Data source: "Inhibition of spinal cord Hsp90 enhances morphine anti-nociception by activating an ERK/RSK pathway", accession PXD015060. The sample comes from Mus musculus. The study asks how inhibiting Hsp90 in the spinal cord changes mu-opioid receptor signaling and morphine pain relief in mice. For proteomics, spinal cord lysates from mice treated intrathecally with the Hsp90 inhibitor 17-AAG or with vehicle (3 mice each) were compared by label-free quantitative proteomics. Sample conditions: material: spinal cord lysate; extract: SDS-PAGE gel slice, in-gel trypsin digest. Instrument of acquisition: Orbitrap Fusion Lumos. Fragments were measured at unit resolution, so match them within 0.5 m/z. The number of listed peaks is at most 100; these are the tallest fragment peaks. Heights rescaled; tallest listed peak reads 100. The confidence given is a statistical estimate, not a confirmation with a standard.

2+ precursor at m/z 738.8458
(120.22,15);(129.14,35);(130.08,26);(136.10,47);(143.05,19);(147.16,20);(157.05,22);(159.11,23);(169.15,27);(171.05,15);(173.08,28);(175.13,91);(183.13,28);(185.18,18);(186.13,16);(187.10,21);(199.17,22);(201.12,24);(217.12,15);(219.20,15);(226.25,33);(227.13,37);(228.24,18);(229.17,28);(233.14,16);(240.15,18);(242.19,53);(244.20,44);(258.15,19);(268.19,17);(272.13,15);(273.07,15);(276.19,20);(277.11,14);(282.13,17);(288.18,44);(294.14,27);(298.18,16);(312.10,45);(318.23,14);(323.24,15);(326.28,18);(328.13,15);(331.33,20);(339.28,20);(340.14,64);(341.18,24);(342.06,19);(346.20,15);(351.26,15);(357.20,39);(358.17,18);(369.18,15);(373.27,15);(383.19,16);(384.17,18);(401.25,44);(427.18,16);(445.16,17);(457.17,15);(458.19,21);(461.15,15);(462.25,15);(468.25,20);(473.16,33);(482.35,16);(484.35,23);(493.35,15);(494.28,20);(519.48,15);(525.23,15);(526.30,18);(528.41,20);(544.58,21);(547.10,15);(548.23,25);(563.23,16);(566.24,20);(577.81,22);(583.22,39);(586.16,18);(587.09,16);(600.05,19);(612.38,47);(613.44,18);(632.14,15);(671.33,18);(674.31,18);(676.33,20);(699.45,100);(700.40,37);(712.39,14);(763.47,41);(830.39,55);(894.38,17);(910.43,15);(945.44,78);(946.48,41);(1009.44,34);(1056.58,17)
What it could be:
1. (-nh3)-QDLQDMSQM(ox)ILR (prob. 99%)
Chemical formula: C60H101N17O22S2
Precursor error: +1.5 ppm
Protein's organism: Mus musculus
Precursor neutral mass: 1475.677 Da
Order taken from the database: Q1-D2
Identified fragments:
  175.13 y1+
  288.18 y2+
  401.25 y3+
  548.23 y4+
  676.33 y5+
  763.47 y6+
  894.38 y7+
  1009.44 y8+
  227.13 b2+
  340.14 b3+
  468.25 b4+
  583.22 b5+
  566.24 b5-NH3+
  312.10 a3+